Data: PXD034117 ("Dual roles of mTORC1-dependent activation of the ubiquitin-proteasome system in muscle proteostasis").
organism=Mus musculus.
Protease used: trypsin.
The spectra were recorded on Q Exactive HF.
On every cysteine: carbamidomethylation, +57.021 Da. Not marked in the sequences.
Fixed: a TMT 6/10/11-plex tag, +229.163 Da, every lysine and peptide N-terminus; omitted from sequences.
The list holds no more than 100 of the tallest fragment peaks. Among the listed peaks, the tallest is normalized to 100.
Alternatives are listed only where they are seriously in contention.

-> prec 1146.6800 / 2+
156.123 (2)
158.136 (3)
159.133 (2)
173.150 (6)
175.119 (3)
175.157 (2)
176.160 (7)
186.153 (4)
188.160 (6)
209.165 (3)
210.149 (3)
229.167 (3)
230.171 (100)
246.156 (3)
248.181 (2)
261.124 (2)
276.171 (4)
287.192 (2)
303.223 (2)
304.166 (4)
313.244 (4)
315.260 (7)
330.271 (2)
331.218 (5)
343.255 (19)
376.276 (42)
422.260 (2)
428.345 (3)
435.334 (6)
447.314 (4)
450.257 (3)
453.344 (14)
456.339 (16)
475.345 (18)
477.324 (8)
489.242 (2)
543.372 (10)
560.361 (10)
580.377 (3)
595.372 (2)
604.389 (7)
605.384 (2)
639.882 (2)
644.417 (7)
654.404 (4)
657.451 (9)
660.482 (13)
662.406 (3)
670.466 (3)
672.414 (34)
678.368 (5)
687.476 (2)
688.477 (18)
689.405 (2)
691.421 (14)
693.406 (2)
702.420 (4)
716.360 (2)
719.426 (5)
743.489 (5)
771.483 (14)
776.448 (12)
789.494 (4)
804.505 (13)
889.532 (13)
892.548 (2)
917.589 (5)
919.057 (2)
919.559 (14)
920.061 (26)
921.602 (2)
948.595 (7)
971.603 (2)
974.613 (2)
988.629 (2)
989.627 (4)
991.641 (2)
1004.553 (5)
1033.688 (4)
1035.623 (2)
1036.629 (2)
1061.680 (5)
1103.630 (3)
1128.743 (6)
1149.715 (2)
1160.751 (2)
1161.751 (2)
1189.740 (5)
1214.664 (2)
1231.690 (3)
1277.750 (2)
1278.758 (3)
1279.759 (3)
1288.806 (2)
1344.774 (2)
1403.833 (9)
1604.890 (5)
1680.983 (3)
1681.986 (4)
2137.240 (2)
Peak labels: 376.276 y1 +K | 477.324 y2 +T | 605.384 y3 +Q | 662.406 y4 +G | 719.426 y5 +G | 776.448 y6 +G | 889.532 y7 +I | 1004.553 y8 +D | 1103.630 y9 +V | 1231.690 y10 +Q | 1344.774 y11 +I | 1604.890 y13 +PY | 331.218 b1 +T | 688.477 b2 +K | 948.595 b4 +PY | 1061.680 b5 +I | 1189.740 b6 +Q | 1288.806 b7 +V | 1403.833 b8 +D | 702.420 b8 2+ | 1214.664 y10-NH3 | 670.466 b2-H2O | 303.223 a1 | 660.482 a2 | 1033.688 a5 | 716.360 internal-PYIQVD | 230.171 intact tag
Ranking:
* TKPYIQVDIGGGQTK [99%]
Elemental formula: C95[13C]12H177N22[15N]3O29
Calculated mass: 2291.3458 Da
Precursor error: -0.1 ppm
Bond coverage: 13 of 14
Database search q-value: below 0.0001
Protein: Endoplasmic reticulum chaperone BiP (Hspa5, P20029)
Position in protein: 125-139
Species: Mus musculus